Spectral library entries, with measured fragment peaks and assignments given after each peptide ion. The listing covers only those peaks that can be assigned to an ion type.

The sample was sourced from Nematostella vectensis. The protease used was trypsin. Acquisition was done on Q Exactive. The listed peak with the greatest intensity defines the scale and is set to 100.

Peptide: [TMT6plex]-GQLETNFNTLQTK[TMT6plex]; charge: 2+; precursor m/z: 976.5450
230.169;100 <intact tag>,
657.375;51 <b4>,
477.322;48 <y2>,
376.274;48 <y1>,
415.249;47 <b2>,
605.380;37 <y3>,
528.332;29 <b3>,
872.464;29 <b6>,
967.538;25 <p-H2O^2+>,
287.191;24 <b1>,
718.463;20 <y4>,
1234.622;20 <b9>,
758.422;20 <b5>,
1133.575;20 <b8>,
933.553;19 <y6>,
1295.712;19 <y9>,
1019.532;18 <b7>,
1347.708;17 <b10>,
500.338;17 <a3>,
819.511;16 <y5>,
1080.623;14 <y7>,
1475.764;14 <b11>,
1194.664;13 <y8>,
629.379;13 <a4>,
1424.752;12 <y10>,
358.264;10 <y1-H2O>,
1216.610;9 <b9-H2O>,
991.538;8 <a7>,
588.353;8 <y3-NH3>,
1537.838;7 <y11>
Match probability: 0.99

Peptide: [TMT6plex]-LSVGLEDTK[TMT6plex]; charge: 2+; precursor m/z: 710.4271
230.169;100 <intact tag>,
477.322;55 <y2>,
943.526;30 <b7>,
343.253;30 <b1>,
430.285;27 <b2>,
376.274;26 <y1>,
1077.596;24 <y8>,
891.495;22 <y6>,
315.258;19 <a1>,
529.353;13 <b3>,
586.374;12 <b4>,
592.348;11 <y3>,
990.564;9 <y7>,
828.499;9 <b6>,
699.458;9 <b5>,
701.420;9 <p-H2O^2+>,
721.390;8 <y4>,
501.358;8 <a3>,
834.476;4 <y5>,
1044.571;4 <b8>
Match probability: 0.99

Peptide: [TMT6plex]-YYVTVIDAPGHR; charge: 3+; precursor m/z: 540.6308
466.251;100 <y4>,
537.287;91 <y5>,
756.410;89 <b4>,
556.295;75 <b2>,
738.399;71 <b4-H2O>,
652.314;64 <y6>,
175.118;59 <y1>,
655.363;58 <b3>,
393.232;35 <b1>,
765.397;31 <y7>,
110.071;26 <imm(H)>,
855.478;24 <b5>,
230.169;22 <intact tag>,
229.118;18 <int ID>,
449.224;17 <y4-NH3>,
837.468;16 <b5-H2O>,
173.128;11 <int VT-CO>,
201.123;11 <int VT>,
528.300;10 <a2>,
136.075;9 <imm(Y)>,
627.368;9 <a3>,
158.092;8 <y1-NH3>,
864.465;7 <y8>,
295.150;7 <y2-NH3>,
827.481;7 <a5>,
312.177;6 <y2>,
520.259;6 <y5-NH3>,
269.147;6 <y5^2+>
Match probability: 0.99

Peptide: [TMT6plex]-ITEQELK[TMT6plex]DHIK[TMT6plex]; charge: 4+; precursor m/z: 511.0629
376.274;100 <y1>,
110.071;85 <imm(H)>,
1415.808;68 <b8>,
489.358;67 <y2>,
230.169;62 <intact tag>,
626.416;38 <y3>,
573.342;36 <b3>,
102.055;30 <imm(E)>,
1098.700;27 <y5>,
830.442;27 <b5>,
1211.783;26 <y6>,
1524.874;26 <a9>,
701.401;21 <b4>,
444.300;20 <b2>,
1552.868;20 <b9>,
343.253;19 <b1>,
1300.782;18 <b7>,
101.071;16 <imm(Q)>,
1340.825;12 <y7>,
741.443;12 <y4>,
473.290;11 <int K[TMT6plex]D>,
315.258;9 <a1>,
1698.972;9 <y10>,
586.372;8 <int LK[TMT6plex]D>,
1451.861;8 <y8-NH3>,
723.433;7 <y4-H2O>,
426.290;7 <b2-H2O>,
1322.815;6 <y7-H2O>,
545.348;6 <a3>
Match probability: 0.99